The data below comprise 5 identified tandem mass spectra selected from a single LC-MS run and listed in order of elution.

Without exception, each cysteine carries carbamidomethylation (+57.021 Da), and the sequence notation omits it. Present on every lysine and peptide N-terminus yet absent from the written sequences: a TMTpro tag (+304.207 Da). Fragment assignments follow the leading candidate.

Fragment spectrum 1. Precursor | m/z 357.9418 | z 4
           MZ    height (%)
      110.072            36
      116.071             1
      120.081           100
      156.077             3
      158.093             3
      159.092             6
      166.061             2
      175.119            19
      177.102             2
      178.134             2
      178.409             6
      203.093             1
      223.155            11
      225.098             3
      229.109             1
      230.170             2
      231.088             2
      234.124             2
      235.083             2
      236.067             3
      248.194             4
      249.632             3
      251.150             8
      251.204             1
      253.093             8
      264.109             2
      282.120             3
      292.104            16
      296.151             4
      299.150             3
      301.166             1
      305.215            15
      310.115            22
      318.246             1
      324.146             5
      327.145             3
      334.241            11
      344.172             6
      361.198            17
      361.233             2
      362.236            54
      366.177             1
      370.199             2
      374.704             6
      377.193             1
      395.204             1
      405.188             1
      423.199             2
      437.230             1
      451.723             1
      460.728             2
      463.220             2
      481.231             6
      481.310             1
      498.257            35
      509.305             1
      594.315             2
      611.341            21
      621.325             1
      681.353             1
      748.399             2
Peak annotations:
y1	175.119
y2	361.198
y3	498.257
y3^2	249.632
y4	611.341
y5	748.399
y5^2	374.704
y7^2	460.728
b1	362.236
b2	509.305
b4	681.353
y1-NH3	158.093
y2-NH3	344.172
y3-NH3	481.231
y4-NH3	594.315
y7-H2O^2	451.723
a1	334.241
a2	481.310
internal HI-CO	223.155
internal DH-CO	225.098
internal HI	251.150
internal DH	253.093
internal HW-CO	296.151
internal GDH	310.115
internal HW	324.146
internal DHI	366.177
internal GDHI	423.199
internal IHW	437.230
imm H	110.072
imm F	120.081
imm W	159.092
whole tag	305.215
Candidate: GFGDHIHWR
Estimated probability: 0.99
Explained intensity: 85%; Residues whose order the peaks leave open: G3-D4

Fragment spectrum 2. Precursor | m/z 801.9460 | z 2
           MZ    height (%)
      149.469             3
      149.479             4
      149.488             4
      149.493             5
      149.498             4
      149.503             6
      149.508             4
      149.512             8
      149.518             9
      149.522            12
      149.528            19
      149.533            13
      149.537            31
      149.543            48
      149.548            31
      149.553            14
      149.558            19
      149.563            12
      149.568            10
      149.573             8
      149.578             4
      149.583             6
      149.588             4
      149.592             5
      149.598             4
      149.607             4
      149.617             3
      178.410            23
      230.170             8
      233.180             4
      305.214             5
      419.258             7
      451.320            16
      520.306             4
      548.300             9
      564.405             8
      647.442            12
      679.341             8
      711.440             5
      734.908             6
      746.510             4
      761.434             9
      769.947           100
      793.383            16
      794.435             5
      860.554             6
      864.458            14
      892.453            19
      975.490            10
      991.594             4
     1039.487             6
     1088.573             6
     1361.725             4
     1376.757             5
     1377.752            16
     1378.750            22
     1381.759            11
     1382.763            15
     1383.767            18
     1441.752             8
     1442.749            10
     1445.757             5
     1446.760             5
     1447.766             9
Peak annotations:
y1	451.320
y2	564.405
y3	711.440
b1	419.258
b2	548.300
b3	679.341
b4	793.383
b5	892.453
b6	1039.487
y3-CH4SO	647.442
y4-CH4SO	746.510
y5-CH4SO	860.554
y6-CH4SO	991.594
b6-CH4SO	975.490
b7-CH4SO	1088.573
a2	520.306
a5	864.458
precursor-CH4SO^2	769.947
whole tag	305.214
Candidate: NEMNVM(ox)LK
Estimated probability: 0.90
Explained intensity: 35%; Residues whose order the peaks leave open: none

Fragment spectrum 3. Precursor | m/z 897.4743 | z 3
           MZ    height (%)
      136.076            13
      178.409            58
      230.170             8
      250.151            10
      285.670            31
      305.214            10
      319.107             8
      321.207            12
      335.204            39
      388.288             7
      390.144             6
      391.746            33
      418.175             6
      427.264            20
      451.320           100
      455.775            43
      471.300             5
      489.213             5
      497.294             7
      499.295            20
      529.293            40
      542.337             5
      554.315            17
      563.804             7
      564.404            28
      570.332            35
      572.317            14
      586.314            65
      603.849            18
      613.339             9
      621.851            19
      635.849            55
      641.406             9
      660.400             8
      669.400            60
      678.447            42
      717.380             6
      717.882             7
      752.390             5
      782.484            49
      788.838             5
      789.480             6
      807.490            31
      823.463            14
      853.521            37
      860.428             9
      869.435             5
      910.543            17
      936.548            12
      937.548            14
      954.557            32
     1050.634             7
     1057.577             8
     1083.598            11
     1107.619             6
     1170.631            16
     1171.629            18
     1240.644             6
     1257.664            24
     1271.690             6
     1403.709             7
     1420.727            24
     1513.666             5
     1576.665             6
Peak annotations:
y1	451.320
y2	564.404
y3	678.447
y4	807.490
y5	954.557
y6	1083.598
y7	1170.631
y8	1257.664
y9	1420.727
b2	499.295
b2^2	250.151
b3	570.332
b3^2	285.670
b4	669.400
b4^2	335.204
b5	782.484
b5^2	391.746
b6	853.521
b6^2	427.264
b7	910.543
b7^2	455.775
b8	1057.577
b8^2	529.293
b9	1171.629
b9^2	586.314
b10^2	635.849
b11^2	717.380
y4-H2O	789.480
y5-H2O	936.548
y8-NH3	1240.644
y9-NH3	1403.709
b9-CH4SO	1107.619
b12-NH3^2	752.390
b14-NH3^2	860.428
a2	471.300
a3	542.337
a4	641.406
internal GM(ox)N	319.107
internal AGM(ox)N	390.144
internal GM(ox)NV	418.175
imm Y	136.076
whole tag	305.214
b11^2 13C	717.882
y5-H2O 13C	937.548
Candidate: GHAVLAGM(ox)NVYSSEFENIK
Estimated probability: 0.99
Explained intensity: 81%; Residues whose order the peaks leave open: G1-H2

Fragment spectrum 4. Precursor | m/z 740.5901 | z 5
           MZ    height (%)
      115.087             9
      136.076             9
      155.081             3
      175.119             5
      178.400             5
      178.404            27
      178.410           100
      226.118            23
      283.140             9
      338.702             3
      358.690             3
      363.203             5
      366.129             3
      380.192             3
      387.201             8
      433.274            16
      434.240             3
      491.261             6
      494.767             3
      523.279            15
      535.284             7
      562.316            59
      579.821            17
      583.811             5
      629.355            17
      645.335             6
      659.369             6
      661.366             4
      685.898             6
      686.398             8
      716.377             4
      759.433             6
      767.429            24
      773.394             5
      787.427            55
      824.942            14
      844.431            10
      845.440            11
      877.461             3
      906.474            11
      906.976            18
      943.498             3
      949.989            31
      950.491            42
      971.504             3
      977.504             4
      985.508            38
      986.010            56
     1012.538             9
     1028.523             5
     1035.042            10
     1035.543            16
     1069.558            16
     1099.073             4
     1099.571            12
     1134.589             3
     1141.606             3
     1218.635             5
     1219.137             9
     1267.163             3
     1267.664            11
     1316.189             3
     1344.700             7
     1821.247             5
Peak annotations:
y1	175.119
y11^2	494.767
y12^2	523.279
y13^2	579.821
y14^2	629.355
y15^2	685.898
y16^2	767.429
y17^2	824.942
y18^2	906.474
y19^2	949.989
y20^2	985.508
y21^2	1035.042
y23^2	1099.073
y24^2	1134.589
y26^2	1218.635
y27^2	1267.163
y28^3	877.461
y31^3	971.504
b1	433.274
b2	562.316
b3	659.369
b4	787.427
b6	1012.538
b7	1069.558
y12-NH3	1028.523
y13-NH3	1141.606
a4	759.433
internal GP	155.081
internal PQ	226.118
internal PQG	283.140
internal PPPA	363.203
internal SYD	366.129
internal PQGP	380.192
internal PPPAA	434.240
internal PPPAAG	491.261
imm Y	136.076
y15^2 13C	686.398
y18^2 13C	906.976
y19^2 13C	950.491
y20^2 13C	986.010
y21^2 13C	1035.543
y26^2 13C	1219.137
Candidate: QEPQPQGPPPAAGAVASYDYLVIGGGSGGLASARR
Estimated probability: 0.99
Explained intensity: 71%; Residues whose order the peaks leave open: P5-Q6, P10-A11, G13-A14, G25-R34

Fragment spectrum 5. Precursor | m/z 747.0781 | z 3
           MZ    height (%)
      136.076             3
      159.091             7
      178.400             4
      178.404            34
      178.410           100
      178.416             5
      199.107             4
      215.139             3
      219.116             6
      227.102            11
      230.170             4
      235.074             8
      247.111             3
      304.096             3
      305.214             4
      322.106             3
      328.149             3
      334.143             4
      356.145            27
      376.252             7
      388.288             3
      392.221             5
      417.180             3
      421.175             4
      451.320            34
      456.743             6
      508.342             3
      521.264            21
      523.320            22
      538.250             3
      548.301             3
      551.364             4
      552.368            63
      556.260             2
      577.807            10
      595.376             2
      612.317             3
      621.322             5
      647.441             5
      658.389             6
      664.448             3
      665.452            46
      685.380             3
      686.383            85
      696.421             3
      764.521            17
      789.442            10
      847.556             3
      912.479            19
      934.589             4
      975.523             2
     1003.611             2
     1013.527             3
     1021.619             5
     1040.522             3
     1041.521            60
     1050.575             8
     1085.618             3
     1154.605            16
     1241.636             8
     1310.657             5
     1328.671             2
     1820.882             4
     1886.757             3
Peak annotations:
y1	451.320
y2	552.368
y3	665.452
y4	764.521
y7	1085.618
b1	376.252
b2	523.320
b3	686.383
b5	912.479
b6	1041.521
b7	1154.605
b8	1241.636
b9	1328.671
y3-H2O	647.441
y5-CH4SO	847.556
y6-CH4SO	934.589
y7-CH4SO	1021.619
b9-H2O	1310.657
a3	658.389
a6	1013.527
internal PE-CO	199.107
internal LT	215.139
internal M(ox)V-CO	219.116
internal PE	227.102
internal SM(ox)	235.074
internal M(ox)V	247.111
internal SSM(ox)-H2O	304.096
internal SSM(ox)	322.106
internal SM(ox)V	334.143
internal PEE	356.145
internal SSM(ox)V	421.175
internal PEEIS	556.260
imm Y	136.076
whole tag	305.214
Candidate: AFYPEEISSM(ox)VLTK
Estimated probability: 0.99
Explained intensity: 65%; Residues whose order the peaks leave open: P4-E5

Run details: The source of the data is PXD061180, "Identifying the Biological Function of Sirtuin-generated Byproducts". Material from Homo sapiens was analysed. HCT116 NP-40 lysates treated 30 min with 1 mM metabolite or water, heated 48-58 °C, soluble fraction pooled, SP3 trypsin/LysC digestion, TMTpro labelling, basic RP fractionation (12 fractions), nanoLC-MS/MS on Orbitrap Fusion Lumos, HCD MS2. The sample: strain: HCT116; material: cell lysate; extract: soluble fraction after 48-58 °C heat gradient; multiplexed treatments: water control, O-acetyl-ADP-ribose, ADP-ribose, nicotinamide, NAD, AMP (1 mM each). enzyme=trypsin. Tandem mass spectra were obtained on Orbitrap Fusion Lumos by means of HCD fragmentation.